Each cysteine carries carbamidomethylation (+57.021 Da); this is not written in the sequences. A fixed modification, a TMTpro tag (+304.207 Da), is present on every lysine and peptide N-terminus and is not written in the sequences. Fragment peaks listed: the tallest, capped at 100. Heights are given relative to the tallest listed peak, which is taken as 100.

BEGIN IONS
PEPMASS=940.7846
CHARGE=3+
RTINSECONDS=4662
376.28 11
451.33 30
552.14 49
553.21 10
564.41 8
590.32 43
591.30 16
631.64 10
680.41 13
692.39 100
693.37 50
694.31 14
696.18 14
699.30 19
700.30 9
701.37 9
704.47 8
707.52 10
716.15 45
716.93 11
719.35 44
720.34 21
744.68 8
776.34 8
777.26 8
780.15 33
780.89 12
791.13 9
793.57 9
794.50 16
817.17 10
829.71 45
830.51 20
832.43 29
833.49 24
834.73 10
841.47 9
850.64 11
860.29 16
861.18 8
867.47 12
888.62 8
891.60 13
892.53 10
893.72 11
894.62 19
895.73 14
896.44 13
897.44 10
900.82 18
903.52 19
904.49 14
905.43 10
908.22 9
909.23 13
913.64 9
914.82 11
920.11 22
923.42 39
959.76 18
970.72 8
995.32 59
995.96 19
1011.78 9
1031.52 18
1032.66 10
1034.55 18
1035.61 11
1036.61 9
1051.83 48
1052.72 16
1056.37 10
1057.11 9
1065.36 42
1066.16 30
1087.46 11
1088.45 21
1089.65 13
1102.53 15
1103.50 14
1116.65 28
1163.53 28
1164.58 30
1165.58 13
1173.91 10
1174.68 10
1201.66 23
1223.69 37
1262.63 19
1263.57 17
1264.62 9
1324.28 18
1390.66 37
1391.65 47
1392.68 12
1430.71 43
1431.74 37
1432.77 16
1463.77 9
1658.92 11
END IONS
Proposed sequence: SGGWPGGQACQPAVEMALEDVNSR
Match confidence: 99%
Elemental formula: C112[13C]7H187N33[15N]2O40S2; Calculated mass: 2819.3292 Da; Matched intensity: 46%; Backbone bonds with an ion: 11 of 23; Protein's organism: Homo sapiens; Order taken from the database: S1-W4, P5-Q8, C10-Q11, A13-V14, M16-A17, D20-V21, N22-R24
Annotation: 376.28 -> y3, 590.32 -> y5, 591.30 -> y5 M+1, 692.39 -> b4, 693.37 -> b4 M+1, 716.15 -> y13++, 719.35 -> y6, 720.34 -> y6 M+1, 744.68 -> b12++, 780.15 -> y14++ or b13++, 829.71 -> b14++, 832.43 -> y7, 903.52 -> b7 or y8, 959.76 -> b16++ or y17++, 995.32 -> b17++, 1031.52 -> b8, 1032.66 -> b8 M+1, 1034.55 -> y9, 1035.61 -> y9 M+1, 1051.83 -> b18++, 1065.36 -> y20++, 1102.53 -> b9, 1163.53 -> y10, 1164.58 -> b20-H2O++, 1262.63 -> y11 or b10, 1390.66 -> b11, 1430.71 -> y13, 1431.74 -> y13 M+1

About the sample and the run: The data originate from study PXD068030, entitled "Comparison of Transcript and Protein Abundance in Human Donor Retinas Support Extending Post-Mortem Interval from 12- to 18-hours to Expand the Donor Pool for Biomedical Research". Material from Homo sapiens was analysed. Conditions of this sample: material: retina (macular punch inferior to fovea); mixed in multiplex: post-mortem interval 12 h and 18 h, 7 donors; fraction: high pH fraction 21% acetonitrile. The proteins underwent trypsin digestion. The peptide ions were fragmented by CID; the mass spectrometer was Orbitrap Eclipse. Fragment m/z values are accurate only to about 0.5.